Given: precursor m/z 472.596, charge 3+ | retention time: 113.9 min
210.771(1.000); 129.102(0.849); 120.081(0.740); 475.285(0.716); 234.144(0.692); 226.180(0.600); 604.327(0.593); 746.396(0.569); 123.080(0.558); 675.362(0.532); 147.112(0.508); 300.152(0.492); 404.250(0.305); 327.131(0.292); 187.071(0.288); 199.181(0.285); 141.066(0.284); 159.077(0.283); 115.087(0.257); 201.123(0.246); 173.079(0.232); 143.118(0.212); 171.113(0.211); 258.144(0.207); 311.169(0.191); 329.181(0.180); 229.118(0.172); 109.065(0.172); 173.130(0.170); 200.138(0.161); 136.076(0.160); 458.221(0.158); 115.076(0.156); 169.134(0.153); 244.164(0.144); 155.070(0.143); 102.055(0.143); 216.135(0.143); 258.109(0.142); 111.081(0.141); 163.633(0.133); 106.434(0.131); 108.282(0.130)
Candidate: ADLISAVAAEAGLSK - 99%
PTMs: none
Molecular formula: C61H106N16O22
Monoisotopic mass: 1414.7668 Da
Neutral mass: 1414.766 Da
Residues whose order the peaks leave open: A1-D2, I4-V7, G12-L13
Identified fragments: y1-H2O (129.10) | y5 (475.29) | y2 (234.14) | y6 (604.33) | y8 (746.40) | y7 (675.36) | y1 (147.11) | b3 (300.15) | y4 (404.25) | b2 (187.07) | a2 (159.08) | SAV internal (258.14) | y7-H2O^2+ (329.18) | immonium E (102.06) | y2-H2O (216.14) | EAG internal (258.11)

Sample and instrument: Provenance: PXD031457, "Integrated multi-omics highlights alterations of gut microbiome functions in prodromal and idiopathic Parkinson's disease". Conditions of this sample: organism: human gut metagenome; material: feces; clinical group: idiopathic REM sleep behaviour disorder. Enzymatic digestion was performed using trypsin. The spectra were recorded on Q Exactive HF.